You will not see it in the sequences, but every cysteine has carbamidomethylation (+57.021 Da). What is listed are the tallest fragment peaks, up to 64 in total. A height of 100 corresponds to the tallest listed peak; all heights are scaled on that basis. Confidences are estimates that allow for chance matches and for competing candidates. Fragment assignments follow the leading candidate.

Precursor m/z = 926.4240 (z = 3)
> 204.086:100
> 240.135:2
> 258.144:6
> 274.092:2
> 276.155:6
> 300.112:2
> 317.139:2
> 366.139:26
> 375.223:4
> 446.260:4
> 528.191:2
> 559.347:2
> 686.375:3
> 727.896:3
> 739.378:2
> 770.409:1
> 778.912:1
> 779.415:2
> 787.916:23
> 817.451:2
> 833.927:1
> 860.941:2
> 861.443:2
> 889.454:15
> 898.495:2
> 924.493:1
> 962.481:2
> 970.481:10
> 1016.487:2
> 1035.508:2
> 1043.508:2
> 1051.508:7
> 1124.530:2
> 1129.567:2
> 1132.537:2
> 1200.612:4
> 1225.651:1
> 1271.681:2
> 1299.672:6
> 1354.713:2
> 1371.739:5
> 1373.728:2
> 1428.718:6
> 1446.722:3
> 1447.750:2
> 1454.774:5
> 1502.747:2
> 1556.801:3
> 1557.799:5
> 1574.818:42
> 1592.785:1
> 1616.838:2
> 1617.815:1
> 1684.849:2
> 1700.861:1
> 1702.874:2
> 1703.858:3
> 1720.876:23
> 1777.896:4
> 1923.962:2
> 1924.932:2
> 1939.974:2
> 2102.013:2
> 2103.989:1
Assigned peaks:
m/z 204.086: ox HexNAc
m/z 258.144: y2-H2O
m/z 276.155: y2
m/z 300.112: b2-NH3
m/z 317.139: b2
m/z 366.139: ox HexHexNAc
m/z 375.223: y3
m/z 446.260: y4
m/z 528.191: ox Hex2HexNAc
m/z 559.347: y5
m/z 686.375: Y0++
m/z 787.916: Y1++
m/z 860.941: Y1+Fuc++
m/z 861.443: Y1+Fuc++ isotope
m/z 889.454: Y2++
m/z 962.481: Y2+Fuc++
m/z 970.481: Y3++
m/z 1051.508: Y4++
m/z 1132.537: Y5++
m/z 1371.739: Y0
m/z 1574.818: Y1
m/z 1720.876: Y1+Fuc
m/z 1777.896: Y2
m/z 1923.962: Y2+Fuc
m/z 2102.013: Y4
Peptide call: CRPIN(HexNAc3Hex4Fuc1)ATLAVEK as its M+2 isotope, 90%
Elemental formula: C112H191N21O57S | Monoisotopic mass: 2774.2413 Da | Bond coverage: 5 of 11 | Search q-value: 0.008

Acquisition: The sample under study is from Homo sapiens. The protease here was trypsin. Acquisition details: instrument Q Exactive, fragmentation HCD.